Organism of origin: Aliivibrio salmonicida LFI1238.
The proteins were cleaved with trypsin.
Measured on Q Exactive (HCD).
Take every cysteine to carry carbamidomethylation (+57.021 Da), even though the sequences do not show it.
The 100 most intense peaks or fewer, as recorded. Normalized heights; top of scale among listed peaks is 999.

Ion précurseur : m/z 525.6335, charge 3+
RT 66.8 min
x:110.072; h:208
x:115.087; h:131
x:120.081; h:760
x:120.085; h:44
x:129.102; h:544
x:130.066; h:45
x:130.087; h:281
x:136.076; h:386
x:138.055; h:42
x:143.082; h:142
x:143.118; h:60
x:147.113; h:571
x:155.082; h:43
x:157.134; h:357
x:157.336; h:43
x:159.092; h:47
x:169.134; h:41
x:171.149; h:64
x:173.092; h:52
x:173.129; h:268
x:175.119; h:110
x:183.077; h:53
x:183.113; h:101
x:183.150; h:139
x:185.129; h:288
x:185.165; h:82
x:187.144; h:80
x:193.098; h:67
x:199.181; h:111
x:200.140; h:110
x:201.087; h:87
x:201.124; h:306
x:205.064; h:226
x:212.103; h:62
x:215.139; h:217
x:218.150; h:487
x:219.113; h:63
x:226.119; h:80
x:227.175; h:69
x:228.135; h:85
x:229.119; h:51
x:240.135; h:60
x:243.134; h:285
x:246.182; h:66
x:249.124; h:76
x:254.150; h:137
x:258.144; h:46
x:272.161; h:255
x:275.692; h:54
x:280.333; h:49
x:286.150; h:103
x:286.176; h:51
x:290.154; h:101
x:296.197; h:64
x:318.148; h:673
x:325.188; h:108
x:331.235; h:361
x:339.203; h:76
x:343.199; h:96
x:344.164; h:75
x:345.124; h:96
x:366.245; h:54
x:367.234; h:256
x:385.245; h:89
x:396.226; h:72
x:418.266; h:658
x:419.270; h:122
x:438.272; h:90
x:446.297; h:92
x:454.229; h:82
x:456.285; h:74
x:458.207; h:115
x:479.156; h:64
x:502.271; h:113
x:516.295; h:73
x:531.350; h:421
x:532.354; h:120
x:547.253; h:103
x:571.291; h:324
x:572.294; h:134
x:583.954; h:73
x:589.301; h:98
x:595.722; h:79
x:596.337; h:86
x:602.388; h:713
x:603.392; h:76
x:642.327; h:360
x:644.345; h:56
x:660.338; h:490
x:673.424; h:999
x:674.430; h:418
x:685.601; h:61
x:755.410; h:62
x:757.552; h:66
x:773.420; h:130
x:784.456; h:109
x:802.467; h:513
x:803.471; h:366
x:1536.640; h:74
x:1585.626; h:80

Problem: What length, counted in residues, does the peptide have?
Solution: Number of residues: 16.

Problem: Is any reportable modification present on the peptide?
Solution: Yep: oxidation on M1.

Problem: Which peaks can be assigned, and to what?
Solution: y1 +K (147.113), y2 +A (218.150), y3 +L (331.235), y4 +S (418.266), y5 +I (531.350), y6 +A (602.388), y7 +A (673.424), y8 +E (802.467), b2 +M[+15.9949]G (205.064), b3 +L (318.148), b5 +LA (502.271), b6 +S (589.301), b7 +A (660.338), b8 +L (773.420), y1-H2O (129.102), y1-NH3 (130.087), y2-H2O (200.140), y2-NH3 (201.124), y8-H2O (784.456), b3-CH4SO (254.150), b4-CH4SO (367.234), b5-CH4SO (438.272), b6-H2O (571.291), b7-CH4SO (596.337), b7-H2O (642.327), b8-H2O (755.410), a3 (290.154), internal AA-CO (115.087), internal AA (143.082), internal LA-CO (157.134), internal EA-CO (173.092), internal EA-H2O (183.077), internal LA (185.129), internal LL-CO (199.181), internal EA (201.087), internal LE-CO (215.139), internal LL (227.175), internal LE (243.134), internal LAS (272.161), internal LASA (343.199), internal LLAS (385.245), y4 iso1 (419.270), y5 iso1 (532.354), b6-H2O iso1 (572.294), y6 iso1 (603.392), y7 iso1 (674.430), y8 iso1 (803.471)

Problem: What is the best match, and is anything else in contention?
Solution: M[+15.9949]GLLASALEAAISLAK - 99%